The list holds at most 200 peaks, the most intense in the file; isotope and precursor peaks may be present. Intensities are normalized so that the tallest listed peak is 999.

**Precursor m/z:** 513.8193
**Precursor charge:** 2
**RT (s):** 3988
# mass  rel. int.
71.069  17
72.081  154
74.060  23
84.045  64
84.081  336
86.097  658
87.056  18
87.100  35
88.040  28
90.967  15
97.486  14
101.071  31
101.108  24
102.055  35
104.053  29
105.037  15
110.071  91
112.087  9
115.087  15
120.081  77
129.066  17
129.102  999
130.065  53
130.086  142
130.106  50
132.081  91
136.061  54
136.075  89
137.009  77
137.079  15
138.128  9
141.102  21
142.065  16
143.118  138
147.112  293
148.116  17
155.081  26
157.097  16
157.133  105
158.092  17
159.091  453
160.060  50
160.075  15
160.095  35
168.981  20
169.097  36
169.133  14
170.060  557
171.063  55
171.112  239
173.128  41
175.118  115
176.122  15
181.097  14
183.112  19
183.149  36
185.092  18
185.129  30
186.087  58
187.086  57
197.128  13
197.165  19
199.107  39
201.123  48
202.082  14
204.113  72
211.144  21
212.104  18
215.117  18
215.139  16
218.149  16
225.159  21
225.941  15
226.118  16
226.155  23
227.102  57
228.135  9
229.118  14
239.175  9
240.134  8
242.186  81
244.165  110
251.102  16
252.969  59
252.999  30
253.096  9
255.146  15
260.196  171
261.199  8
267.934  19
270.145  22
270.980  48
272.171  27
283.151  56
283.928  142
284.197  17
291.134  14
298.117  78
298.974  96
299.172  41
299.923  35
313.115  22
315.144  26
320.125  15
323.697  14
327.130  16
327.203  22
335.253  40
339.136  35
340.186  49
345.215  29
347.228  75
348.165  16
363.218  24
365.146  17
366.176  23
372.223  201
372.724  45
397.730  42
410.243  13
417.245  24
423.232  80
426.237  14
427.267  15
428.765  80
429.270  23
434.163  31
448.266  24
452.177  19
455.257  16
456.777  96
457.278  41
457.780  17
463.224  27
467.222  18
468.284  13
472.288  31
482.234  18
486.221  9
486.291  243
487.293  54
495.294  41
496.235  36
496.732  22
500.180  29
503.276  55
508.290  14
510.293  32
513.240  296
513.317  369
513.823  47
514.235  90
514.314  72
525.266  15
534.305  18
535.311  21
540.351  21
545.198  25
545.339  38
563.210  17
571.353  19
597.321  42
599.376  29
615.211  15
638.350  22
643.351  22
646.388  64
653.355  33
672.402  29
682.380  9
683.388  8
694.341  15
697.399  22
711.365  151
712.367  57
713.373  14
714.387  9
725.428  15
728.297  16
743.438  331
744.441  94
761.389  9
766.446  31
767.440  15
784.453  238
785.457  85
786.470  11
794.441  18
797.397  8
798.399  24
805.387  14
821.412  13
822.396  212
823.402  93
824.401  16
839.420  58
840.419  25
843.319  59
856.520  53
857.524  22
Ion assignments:
72.081  immonium V
74.060  immonium T
84.045  immonium E-H2O
84.081  immonium K-NH3
86.097  immonium L/I
87.100  immonium L/I isotope
101.108  immonium K
102.055  immonium E
112.087  immonium R-NH3
143.118  a2
158.092  y1-NH3
171.112  b2
175.118  y1
176.122  y1 isotope
284.197  b3
323.697  y5++
327.203  internal PTK
363.218  y6-H2O++
372.223  y6++
372.724  y6++ isotope
417.245  y3
428.765  y7++
429.270  y7++ isotope
545.339  y4
646.388  y5
725.428  y6-H2O
743.438  y6
744.441  y6 isotope
856.520  y7
857.524  y7 isotope
Peptide: AVLPTKLER
ID confidence: 0.99
Modifications: none
Theoretical neutral mass: 1025.6233 Da
Share of listed intensity explained: 24%
Bond coverage: 6 of 8
Stretches of unproven order: A1-V2, L7-E8

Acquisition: The study covers Macaca mulatta and Rattus norvegicus. Conditions of this sample: material: dorsolateral prefrontal cortex; time: 25.3 years of age; age group: aged; extract: heat-stable fraction, total lysate (unenriched). The enzyme used for digestion was trypsin. Spectra were acquired on Q Exactive.